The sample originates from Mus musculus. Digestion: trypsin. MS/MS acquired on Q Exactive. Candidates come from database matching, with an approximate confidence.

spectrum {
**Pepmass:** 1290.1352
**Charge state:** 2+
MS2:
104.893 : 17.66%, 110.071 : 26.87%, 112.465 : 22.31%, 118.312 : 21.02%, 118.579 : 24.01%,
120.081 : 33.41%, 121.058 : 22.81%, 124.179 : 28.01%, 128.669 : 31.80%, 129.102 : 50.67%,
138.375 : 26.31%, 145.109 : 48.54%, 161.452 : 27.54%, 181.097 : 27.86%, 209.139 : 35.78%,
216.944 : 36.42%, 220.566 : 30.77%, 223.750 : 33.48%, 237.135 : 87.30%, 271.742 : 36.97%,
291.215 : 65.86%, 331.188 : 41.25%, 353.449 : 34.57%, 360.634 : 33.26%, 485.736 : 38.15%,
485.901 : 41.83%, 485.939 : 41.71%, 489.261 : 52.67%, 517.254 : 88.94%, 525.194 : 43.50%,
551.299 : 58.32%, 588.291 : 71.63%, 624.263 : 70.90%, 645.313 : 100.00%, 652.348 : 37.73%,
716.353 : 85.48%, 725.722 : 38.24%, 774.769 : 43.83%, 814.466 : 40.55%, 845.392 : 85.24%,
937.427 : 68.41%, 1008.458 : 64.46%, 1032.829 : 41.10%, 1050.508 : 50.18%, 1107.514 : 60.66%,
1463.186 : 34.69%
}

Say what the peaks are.
imm. F at 120.081 | tag ion at 145.109 | y(1) at 291.215 | b(1) at 331.188 | a(3) at 489.261 | b(3) at 517.254 | y(3) at 551.299 | b(4) at 588.291 | b(5) at 645.313 | y(4) at 652.348 | b(6) at 716.353 | b(7) at 845.392 | b(8) at 1008.458 | b(9) at 1107.514

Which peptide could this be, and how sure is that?
(itraq4)-WGEAGAEYVVESTGVFTTMEK(itraq4), 0.99